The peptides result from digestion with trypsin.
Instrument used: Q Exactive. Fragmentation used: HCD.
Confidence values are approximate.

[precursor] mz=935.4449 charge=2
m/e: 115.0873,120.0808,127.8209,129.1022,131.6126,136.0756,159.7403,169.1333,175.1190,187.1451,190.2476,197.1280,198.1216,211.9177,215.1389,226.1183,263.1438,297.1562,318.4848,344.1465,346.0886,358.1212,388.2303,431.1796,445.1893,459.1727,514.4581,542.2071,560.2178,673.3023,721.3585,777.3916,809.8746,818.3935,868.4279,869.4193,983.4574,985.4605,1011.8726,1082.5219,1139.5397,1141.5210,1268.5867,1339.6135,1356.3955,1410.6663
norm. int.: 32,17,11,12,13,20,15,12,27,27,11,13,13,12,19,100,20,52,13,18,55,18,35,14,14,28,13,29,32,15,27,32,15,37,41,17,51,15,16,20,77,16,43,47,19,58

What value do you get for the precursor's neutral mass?
It is 1868.875 Da, since (m/z − 1.00728) × 2 gives that value.

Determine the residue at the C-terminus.
Arginine (R)

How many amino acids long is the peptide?
Number of residues: 17.

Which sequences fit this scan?
FSPQAAEGVDFFADNVR
Certainty: almost certain, 99%

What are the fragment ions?
m/z 175.1190: y1
m/z 388.2303: y3
m/z 721.3585: y6
m/z 868.4279: y7
m/z 983.4574: y8
m/z 1082.5219: y9
m/z 1139.5397: y10
m/z 1268.5867: y11
m/z 1339.6135: y12
m/z 1410.6663: y13
m/z 818.3935: y15²⁺
m/z 809.8746: y15-NH3²⁺
m/z 869.4193: b9-H2O
m/z 198.1216: internal-PQ-CO
m/z 226.1183: internal-PQ
m/z 297.1562: internal-PQA
m/z 120.0808: Imm-F

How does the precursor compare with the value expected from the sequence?
Calculation gives m/z 935.4419, hence an error of +3.2 ppm.

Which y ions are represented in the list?
y1, y3, y6, y7, y8, y9, y10, y11, y12, y13 and y15.

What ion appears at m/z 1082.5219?
The m/z 1082.5219 peak is y9, meaning the last 9 residues (VDFFADNVR), charge 1+.